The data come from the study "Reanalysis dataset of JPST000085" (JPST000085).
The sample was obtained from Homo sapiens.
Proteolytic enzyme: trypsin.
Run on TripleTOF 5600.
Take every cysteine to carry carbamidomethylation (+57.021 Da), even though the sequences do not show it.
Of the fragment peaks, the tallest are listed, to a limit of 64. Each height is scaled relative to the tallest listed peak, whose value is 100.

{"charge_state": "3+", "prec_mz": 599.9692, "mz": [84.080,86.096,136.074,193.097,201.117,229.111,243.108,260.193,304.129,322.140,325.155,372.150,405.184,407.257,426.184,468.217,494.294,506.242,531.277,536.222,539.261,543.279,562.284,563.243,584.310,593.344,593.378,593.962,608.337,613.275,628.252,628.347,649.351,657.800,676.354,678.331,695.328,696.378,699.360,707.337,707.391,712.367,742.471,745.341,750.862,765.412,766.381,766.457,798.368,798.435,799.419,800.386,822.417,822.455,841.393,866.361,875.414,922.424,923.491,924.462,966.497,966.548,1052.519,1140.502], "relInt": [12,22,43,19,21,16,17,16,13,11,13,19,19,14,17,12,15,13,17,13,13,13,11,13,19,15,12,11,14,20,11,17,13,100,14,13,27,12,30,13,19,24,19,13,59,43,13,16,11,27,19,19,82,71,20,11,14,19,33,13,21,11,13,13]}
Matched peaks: y2 +IK = 260.193; y4 +SF = 494.294; y7 +GDV = 765.412; y9 +TG = 923.491; b5 = 584.310; b7 +AG = 712.367; b8 +Y = 875.414; y16-NH3^2 = 841.393; b3-NH3 = 325.155; b7-NH3 = 695.328; precursor-H2O^3 = 593.962; internal-GYT-H2O = 304.129; internal-GYT = 322.140; internal-NQE = 372.150; immonium K-NH3 = 84.080; immonium L/I = 86.096; immonium Y = 136.074
Ranked matches:
1) VNQELAGYTGGDVSFIK	0.90
Formula: C80H124N20O27
Backbone bonds with an ion: 6 of 16
Observed mass: 1796.886 Da
Order taken from the database: V1-L5, A6-G7, T9-G10, G11-V13, S14-F15, I16-K17